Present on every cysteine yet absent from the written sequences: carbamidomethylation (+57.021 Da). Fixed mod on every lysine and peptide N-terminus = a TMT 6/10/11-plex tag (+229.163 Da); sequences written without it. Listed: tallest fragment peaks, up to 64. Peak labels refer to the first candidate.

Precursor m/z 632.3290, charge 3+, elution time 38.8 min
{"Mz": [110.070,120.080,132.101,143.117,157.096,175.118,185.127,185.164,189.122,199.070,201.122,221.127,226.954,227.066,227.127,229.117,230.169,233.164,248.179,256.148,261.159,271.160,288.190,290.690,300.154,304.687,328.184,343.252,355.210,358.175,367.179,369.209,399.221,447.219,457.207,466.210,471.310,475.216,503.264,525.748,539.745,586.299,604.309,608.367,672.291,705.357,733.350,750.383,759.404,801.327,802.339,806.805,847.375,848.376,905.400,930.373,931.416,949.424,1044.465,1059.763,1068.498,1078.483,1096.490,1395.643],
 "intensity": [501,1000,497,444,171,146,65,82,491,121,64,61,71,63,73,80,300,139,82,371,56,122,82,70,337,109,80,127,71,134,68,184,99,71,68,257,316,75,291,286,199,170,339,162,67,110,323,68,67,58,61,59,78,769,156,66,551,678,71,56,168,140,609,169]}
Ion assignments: 120.080 (imm F), 132.101 (y1), 157.096 (internal VG), 185.127 (internal IA), 189.122 (y2), 201.122 (internal DL-CO), 229.117 (internal DL), 230.169 (cleaved tag), 233.164 (internal FI-CO), 261.159 (internal FI), 288.190 (y3), 300.154 (internal IAD), 328.184 (internal DLV), 399.221 (internal ADLV), 447.219 (internal FIAD), 503.264 (b3), 586.299 (b4-H2O), 604.309 (b4), 705.357 (a5), 733.350 (b5), 848.376 (b6), 931.416 (b7-H2O), 949.424 (b7), 1068.498 (a8), 1078.483 (b8-H2O), 1096.490 (b8), 1395.643 (b11)
Potential peptides:
- SGETEDTFIADLVVGL, probability 0.99
PTMs: only the fixed ones | Monoisotopic mass: 1893.9774 Da | Precursor mass error: -6.5 ppm | Share of listed intensity explained: 61% | Measured neutral mass: 1893.965 Da | Specificity: one end was not made by the enzyme | Order not fixed by the main ion series: S1-E3, I9-D11, L12-V13

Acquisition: The proteins had been digested by trypsin. Precursors were fragmented using HCD.